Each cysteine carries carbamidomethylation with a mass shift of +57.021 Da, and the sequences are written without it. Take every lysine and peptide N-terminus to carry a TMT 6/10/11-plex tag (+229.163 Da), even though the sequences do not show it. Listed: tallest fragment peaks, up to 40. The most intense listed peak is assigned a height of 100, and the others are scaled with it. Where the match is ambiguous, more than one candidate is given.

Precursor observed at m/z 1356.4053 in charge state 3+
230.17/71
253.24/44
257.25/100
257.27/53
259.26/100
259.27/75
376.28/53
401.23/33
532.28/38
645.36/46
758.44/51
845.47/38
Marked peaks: 230.17 tag ion, 376.28 y1, 401.23 b2, 532.28 b3, 645.36 b4, 758.44 b5, 845.47 b6
Interpretation: GNMLLSTPILEDIKIEYDVNGNPNSFGTTVK (confidence 0.60)
Measured neutral mass: 4066.194 Da

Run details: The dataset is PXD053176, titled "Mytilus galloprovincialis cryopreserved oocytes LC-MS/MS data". The biological material was derived from Mytilus galloprovincialis. Recorded for this sample: material: oocytes; multiplexed conditions: seawater control, DMSO 1.5 M, ethylene glycol 1.5 M, each cryoprotectant with flash freezing or monitored slow freezing; fraction: 6. Digestion was done with trypsin. These spectra were measured on LTQ Orbitrap Elite.